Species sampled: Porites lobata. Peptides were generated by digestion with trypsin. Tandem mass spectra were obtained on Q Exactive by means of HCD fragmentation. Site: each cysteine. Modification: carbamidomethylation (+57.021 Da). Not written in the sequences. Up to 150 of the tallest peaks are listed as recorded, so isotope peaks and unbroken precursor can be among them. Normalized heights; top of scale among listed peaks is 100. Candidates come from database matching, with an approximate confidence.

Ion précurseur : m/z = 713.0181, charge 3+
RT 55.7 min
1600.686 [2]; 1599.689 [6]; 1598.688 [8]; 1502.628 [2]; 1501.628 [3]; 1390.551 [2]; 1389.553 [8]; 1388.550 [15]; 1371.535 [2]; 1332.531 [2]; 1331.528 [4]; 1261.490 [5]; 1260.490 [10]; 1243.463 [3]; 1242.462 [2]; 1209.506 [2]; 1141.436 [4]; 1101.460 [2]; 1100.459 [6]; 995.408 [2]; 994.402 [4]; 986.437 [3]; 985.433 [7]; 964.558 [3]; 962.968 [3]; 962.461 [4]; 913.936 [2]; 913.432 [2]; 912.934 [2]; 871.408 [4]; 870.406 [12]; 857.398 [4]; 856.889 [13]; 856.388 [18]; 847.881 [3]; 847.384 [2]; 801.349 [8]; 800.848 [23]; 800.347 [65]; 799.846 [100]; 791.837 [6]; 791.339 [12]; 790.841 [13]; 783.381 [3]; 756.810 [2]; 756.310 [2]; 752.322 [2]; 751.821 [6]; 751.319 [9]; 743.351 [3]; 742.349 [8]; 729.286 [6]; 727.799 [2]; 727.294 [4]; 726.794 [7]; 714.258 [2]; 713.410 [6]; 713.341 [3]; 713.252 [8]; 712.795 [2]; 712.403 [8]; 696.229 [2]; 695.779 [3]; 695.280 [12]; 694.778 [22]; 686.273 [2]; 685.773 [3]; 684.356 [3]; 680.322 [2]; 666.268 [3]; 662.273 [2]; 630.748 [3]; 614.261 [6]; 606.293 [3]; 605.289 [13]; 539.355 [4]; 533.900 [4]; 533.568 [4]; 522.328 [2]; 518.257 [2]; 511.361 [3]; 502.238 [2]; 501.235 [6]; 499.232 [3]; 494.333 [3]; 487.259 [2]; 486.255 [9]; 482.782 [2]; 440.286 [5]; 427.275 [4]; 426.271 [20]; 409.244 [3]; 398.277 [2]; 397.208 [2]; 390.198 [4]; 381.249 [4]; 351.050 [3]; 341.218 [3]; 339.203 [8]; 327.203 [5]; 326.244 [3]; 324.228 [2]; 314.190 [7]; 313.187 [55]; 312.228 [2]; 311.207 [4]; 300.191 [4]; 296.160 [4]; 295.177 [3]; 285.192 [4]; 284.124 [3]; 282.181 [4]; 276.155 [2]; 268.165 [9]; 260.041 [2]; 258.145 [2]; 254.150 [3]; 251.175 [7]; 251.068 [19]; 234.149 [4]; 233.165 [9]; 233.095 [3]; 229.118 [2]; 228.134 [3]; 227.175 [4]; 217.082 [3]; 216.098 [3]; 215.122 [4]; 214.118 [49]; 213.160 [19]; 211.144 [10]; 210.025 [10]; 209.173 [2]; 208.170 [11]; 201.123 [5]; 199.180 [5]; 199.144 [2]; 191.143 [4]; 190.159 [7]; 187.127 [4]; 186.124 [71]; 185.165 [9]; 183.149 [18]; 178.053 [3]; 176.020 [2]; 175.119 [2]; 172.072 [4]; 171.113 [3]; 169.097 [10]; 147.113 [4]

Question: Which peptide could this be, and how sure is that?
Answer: NVVLLPLGACDDGAHSQNEK - 0.99

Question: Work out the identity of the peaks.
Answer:
y1 147.11
internal LG 171.11
internal LP-CO 183.15
internal VL-CO 185.17
a2 186.12
a2 13C 187.13
internal VV 199.14
internal LL-CO 199.18
internal LP 211.14
internal VL 213.16
b2 214.12
b2 13C 215.12
internal SQ 216.10
internal LL 227.18
y2-H2O 258.15
internal PLG 268.17
y2 276.16
a3 285.19
b3-H2O 295.18
b3-NH3 296.16
internal VVL 312.23
b3 313.19
b3 13C 314.19
internal LLP 324.23
internal VLL 326.24
internal PLGA 339.20
internal LPLG 381.25
y3 390.20
a4 398.28
b4-NH3 409.24
b4 426.27
b4 13C 427.28
internal PLGAC 499.23
y4-NH3 501.24
y4-NH3 13C 502.24
a5 511.36
y4 518.26
b5-NH3 522.33
b5 539.36
y5 605.29
y5 13C 606.29
internal PLGACD 614.26
y11++ 630.75
y12++ 666.27
y13-H2O++ 685.77
y13-H2O++ 13C 686.27
y13++ 694.78
y13++ 13C 695.28
y13++ 13C2 695.78
y6 742.35
y6 13C 743.35
y14++ 751.32
y14++ 13C 751.82
y14++ 13C2 752.32
y15-H2O++ 790.84
y15-H2O++ 13C 791.34
y15-H2O++ 13C2 791.84
y15++ 799.85
y15++ 13C 800.35
y15++ 13C2 800.85
y15++ 13C3 801.35
y16-H2O++ 847.38
y16-NH3++ 847.88
y16++ 856.39
y16++ 13C 856.89
y16++ 13C2 857.40
y8 870.41
y8 13C 871.41
y17++ 912.93
y17++ 13C 913.43
y17++ 13C2 913.94
y18++ 962.46
y18++ 13C 962.97
y9 985.43
y9 13C 986.44
y10 1100.46
y10 13C 1101.46
y11-NH3 1243.46
y11 1260.49
y11 13C 1261.49
y12 1331.53
y12 13C 1332.53
y13 1388.55
y13 13C 1389.55
y13 13C2 1390.55
y14 1501.63
y14 13C 1502.63
y15 1598.69
y15 13C 1599.69
y15 13C2 1600.69